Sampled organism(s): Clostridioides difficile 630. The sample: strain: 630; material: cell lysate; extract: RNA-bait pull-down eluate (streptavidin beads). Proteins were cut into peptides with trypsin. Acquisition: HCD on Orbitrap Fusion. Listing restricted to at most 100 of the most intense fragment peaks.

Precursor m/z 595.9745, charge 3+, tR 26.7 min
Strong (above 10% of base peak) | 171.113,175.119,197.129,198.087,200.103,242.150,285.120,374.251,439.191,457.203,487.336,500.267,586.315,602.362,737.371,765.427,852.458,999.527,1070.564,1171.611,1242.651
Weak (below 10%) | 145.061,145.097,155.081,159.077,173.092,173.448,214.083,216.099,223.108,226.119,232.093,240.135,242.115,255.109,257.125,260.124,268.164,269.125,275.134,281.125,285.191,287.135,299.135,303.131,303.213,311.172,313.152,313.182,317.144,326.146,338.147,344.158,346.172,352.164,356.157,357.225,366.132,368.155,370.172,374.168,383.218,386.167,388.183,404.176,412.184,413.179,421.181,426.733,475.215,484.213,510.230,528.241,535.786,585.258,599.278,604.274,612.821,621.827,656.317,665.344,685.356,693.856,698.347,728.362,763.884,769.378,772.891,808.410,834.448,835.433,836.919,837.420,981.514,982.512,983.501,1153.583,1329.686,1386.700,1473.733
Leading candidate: LGAASGSATAFSYDLAKR
P(correct): 99%
Other possibilities: n/a
Modifications: none
Molecular formula: C78H124N22O26
Calculated monoisotopic mass: 1784.9057 Da
Precursor error: -2.3 ppm
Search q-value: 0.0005
Protein: Tagatose-6-phosphate kinase (fruK, Q185E1)
Observed mass: 1784.902 Da
Marked peaks:
  175.119 y1
  303.213 y2
  374.251 y3
  487.336 y4
  602.362 y5
  765.427 y6
  383.218 y6++
  852.458 y7
  426.733 y7++
  999.527 y8
  500.267 y8++
  1070.564 y9
  535.786 y9++
  1171.611 y10
  586.315 y10++
  1242.651 y11
  621.827 y11++
  1329.686 y12
  665.344 y12++
  1386.700 y13
  693.856 y13++
  1473.733 y14
  737.371 y14++
  772.891 y15++
  808.410 y16++
  836.919 y17++
  171.113 b2
  242.150 b3
  357.225 y3-NH3
  834.448 y7-H2O
  835.433 y7-NH3
  981.514 y8-H2O
  612.821 y11-H2O++
  728.362 y14-H2O++
  763.884 y15-H2O++
  698.347 b9-H2O
  769.378 b10-H2O
  145.061 int. SG
  145.097 int. AT-CO
  155.081 int. AT-H2O
  159.077 int. AS
  173.092 int. AT
  198.087 int. ASG-H2O
  200.103 int. GAA
  214.083 int. SGS-H2O
  216.099 int. ASG
  232.093 int. SGS
  242.115 int. SAT-H2O
  260.124 int. SAT
  287.135 int. GAAS
  303.131 int. ASGS
  317.144 int. GSAT
  366.132 int. SYD
  837.420 y17++ 13C